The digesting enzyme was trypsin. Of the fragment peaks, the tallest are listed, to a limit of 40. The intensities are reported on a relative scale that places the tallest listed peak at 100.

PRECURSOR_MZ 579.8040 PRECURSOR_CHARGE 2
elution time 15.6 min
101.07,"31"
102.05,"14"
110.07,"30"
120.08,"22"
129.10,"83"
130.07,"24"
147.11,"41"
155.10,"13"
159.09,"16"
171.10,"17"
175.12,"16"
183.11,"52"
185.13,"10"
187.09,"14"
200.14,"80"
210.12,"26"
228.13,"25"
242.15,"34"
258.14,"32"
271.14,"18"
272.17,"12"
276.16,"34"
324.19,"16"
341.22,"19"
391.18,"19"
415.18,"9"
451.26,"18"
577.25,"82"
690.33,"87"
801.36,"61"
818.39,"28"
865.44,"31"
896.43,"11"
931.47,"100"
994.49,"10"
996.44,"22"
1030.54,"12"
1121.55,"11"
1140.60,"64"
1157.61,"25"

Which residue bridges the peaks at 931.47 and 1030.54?
For a gap of 99.07, the match is valine (V), with residue mass 99.07.

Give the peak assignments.
| m/z | ion |
|---|---|
| 276.16 | y2 |
| 391.18 | y3 |
| 577.25 | y5 |
| 690.33 | y6 |
| 818.39 | y7 |
| 931.47 | y8 |
| 1030.54 | y9 |
| 228.13 | b2 |
| 341.22 | b3 |
| 258.14 | y2-H2O |
| 801.36 | y7-NH3 |
| 210.12 | b2-H2O |
| 865.44 | b8-H2O |
| 994.49 | b9-H2O |
| 200.14 | a2 |
| 242.15 | int LQ |
| 415.18 | int LGED |
| 102.05 | immonium E |

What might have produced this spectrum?
QVLQLGEDEK [near certain]

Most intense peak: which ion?
The ion y8 gives the peak at m/z 931.47; it corresponds to the last 8 residues (LQLGEDEK), charge 1+.

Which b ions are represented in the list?
b2 and b3.

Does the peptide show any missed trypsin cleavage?
No.

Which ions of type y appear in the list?
y2, y3, y5, y6, y7, y8 and y9.